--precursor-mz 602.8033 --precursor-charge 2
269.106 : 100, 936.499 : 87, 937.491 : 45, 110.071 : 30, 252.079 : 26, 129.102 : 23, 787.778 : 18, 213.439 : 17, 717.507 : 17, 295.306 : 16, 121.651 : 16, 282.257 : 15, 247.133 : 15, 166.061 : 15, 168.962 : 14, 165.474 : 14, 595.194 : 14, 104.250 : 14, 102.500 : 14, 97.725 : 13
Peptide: MHPQAQHSLR
Chance of being right: 60%
Close rivals: none of these 40%
Fragment annotation: b2+ = 269.106 | y8+ = 936.499 | imm H = 110.071

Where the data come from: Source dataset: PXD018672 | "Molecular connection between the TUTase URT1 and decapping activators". The sample comes from Arabidopsis thaliana. Anti-myc or anti-GFP magnetic bead IP from flower extracts, formaldehyde crosslinking in some; trypsin digestion; nanoLC-MS/MS on Q Exactive+ or TripleTOF 5600; spectral count quantification. Cleaved with trypsin.